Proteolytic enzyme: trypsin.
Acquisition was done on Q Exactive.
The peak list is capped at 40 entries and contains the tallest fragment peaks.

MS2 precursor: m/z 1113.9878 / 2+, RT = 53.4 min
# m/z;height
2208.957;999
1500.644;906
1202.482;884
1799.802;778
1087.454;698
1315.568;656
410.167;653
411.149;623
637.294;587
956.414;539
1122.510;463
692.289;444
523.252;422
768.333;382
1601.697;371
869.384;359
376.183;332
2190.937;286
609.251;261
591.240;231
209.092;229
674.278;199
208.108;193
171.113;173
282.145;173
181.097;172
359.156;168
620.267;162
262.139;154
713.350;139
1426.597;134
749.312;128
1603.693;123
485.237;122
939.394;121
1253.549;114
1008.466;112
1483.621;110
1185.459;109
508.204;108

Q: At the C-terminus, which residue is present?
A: K (lysine).

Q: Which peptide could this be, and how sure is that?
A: QPSDPTTGQIDMSTMNFNDK (prob. 0.99)

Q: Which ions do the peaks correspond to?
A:
1500.64 y13+
1202.48 y10+
1799.80 y16+
1087.45 y9+
1315.57 y11+
410.17 b4-H2O+
411.15 b4-NH3+
637.29 y5+
956.41 y8+
1122.51 b11-H2O+
523.25 y4+
768.33 y6+
1601.70 y14+
869.38 y7+
376.18 y3+
609.25 b6-NH3+
209.09 b2-NH3+
208.11 b2-H2O+
359.16 y3-NH3+
620.27 y5-NH3+
262.14 y2+
1426.60 y12-NH3+
485.24 internal PTTGQ
939.39 y8-NH3+
1253.55 b12-H2O+
1008.47 b10-NH3+
1483.62 y13-NH3+
1185.46 y10-NH3+
508.20 b5-NH3+

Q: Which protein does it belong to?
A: Glucose/galactose-binding lipoprotein (mglB, A0A0B7GVQ8, Treponema phagedenis), residues 43 to 62 (shared; other genes: 1).